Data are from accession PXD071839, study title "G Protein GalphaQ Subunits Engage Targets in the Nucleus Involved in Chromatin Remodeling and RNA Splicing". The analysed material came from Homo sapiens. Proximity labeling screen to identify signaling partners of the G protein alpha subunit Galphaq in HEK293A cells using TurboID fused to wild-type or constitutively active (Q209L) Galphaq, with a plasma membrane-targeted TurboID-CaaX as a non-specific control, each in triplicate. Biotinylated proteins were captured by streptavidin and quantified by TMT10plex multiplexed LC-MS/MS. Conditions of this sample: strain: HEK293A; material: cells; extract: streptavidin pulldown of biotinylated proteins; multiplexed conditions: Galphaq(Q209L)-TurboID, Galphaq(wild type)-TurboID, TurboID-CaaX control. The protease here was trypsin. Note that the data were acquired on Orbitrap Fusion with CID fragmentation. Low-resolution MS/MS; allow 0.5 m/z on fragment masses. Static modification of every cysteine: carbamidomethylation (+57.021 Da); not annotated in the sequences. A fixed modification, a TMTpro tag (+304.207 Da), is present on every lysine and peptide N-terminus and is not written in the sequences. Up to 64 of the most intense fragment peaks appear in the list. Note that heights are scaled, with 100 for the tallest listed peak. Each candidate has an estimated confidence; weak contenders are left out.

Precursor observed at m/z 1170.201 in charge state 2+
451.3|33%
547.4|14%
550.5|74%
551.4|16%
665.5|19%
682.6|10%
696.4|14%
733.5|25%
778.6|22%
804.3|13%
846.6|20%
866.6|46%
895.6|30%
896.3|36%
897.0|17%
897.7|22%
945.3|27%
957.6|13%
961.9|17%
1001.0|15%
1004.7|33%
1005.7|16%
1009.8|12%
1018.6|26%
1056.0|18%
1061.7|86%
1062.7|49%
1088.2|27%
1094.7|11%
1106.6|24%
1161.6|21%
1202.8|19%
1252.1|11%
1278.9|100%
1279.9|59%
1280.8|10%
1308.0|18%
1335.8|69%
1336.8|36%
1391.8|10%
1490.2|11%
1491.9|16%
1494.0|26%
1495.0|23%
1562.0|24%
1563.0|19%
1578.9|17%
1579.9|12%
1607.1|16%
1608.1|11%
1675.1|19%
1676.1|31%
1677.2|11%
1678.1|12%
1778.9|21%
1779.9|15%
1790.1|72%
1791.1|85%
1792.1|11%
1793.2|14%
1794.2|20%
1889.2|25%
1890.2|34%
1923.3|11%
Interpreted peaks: 451.3 y1 +K; 550.5 y2 +V; 665.5 y3 +D; 778.6 y4 +L; 1004.7 y6 +PE; 1061.7 y7 +G; 1494.0 y8 +K; 1607.1 y9 +L; 804.3 y9(2+); 1793.2 y11 +GE; 961.9 y12(2+) +E; 547.4 b2 +LE; 733.5 b4 +GE; 846.6 b5 +L; 1278.9 b6 +K; 1335.8 b7 +G; 1562.0 b9 +PE; 1675.1 b10 +L; 1790.1 b11 +D; 895.6 b11(2+); 1889.2 b12 +V; 945.3 b12(2+); 1161.6 p-18(2+); 551.4 y2 13C; 1005.7 y6 13C; 1062.7 y7 13C; 1279.9 b6 13C; 1336.8 b7 13C; 1495.0 y8 13C; 1563.0 b9 13C; 1608.1 y9 13C; 1791.1 b11 13C; 1890.2 b12 13C
Rank 1: LEGELKGPELDVK (0.99)
PTMs: only the fixed ones
Matched intensity: 68%
Organism: Homo sapiens